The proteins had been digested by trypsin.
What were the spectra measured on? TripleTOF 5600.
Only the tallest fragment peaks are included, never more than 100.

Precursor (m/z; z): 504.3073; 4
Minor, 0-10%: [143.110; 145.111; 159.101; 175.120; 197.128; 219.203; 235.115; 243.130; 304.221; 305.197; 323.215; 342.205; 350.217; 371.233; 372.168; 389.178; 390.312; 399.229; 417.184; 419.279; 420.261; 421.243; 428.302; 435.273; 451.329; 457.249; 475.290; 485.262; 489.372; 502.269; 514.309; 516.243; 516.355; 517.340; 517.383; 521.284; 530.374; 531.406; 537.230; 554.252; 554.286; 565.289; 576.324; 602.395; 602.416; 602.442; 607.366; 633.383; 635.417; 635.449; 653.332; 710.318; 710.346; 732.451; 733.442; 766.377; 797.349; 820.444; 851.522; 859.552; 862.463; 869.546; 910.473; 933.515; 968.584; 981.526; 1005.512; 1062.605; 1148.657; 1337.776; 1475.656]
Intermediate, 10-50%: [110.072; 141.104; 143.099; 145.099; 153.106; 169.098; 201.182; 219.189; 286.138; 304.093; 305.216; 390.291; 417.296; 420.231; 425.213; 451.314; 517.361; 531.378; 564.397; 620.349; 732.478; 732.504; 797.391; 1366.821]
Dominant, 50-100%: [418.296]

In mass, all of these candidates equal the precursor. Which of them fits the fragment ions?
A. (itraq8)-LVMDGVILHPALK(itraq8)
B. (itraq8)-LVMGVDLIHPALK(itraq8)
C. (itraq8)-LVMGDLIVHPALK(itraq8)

Answer: C

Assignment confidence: 99%
Peak identities: y1+ (451.314); y2+ (564.397); y3+ (635.449); y4+ (732.504); y5+ (869.546); y5++ (435.273); y6+ (968.584); y10+ (1366.821); b1+ (418.296); b2+ (517.361); b5+ (820.444); b6+ (933.515); a1+ (390.291); a2+ (489.372); GDL internal (286.138); MGD internal (304.093); DLI internal (342.205); IVH internal (350.217); immonium H (110.072)